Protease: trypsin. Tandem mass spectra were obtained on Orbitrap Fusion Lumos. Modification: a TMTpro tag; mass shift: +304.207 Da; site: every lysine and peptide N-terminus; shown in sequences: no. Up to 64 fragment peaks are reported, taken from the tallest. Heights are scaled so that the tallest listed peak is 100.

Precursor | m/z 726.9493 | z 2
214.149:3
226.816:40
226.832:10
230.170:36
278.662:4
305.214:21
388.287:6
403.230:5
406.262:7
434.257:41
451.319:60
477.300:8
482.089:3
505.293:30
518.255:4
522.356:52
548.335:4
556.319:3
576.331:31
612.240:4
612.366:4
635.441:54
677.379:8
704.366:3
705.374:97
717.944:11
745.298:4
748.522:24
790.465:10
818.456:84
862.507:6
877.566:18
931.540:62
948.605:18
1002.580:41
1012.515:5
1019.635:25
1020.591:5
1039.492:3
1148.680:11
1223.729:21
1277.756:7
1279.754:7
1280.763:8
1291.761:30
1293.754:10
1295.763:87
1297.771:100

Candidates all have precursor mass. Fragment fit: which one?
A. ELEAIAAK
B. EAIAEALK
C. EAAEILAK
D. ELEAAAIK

Choose C, EAAEILAK. The b and y ions that match come to 6 for A, 8 for B, 14 for C and 6 for D.

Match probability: 0.99
Peaks accounted for: 305.214 -> cleaved tag; 406.262 -> a1; 434.257 -> b1; 451.319 -> y1; 477.300 -> a2; 505.293 -> b2; 522.356 -> y2; 548.335 -> a3; 576.331 -> b3; 635.441 -> y3; 677.379 -> a4; 705.374 -> b4; 717.944 -> precursor-H2O(2+); 748.522 -> y4; 790.465 -> a5; 818.456 -> b5; 877.566 -> y5; 931.540 -> b6; 948.605 -> y6; 1002.580 -> b7; 1019.635 -> y7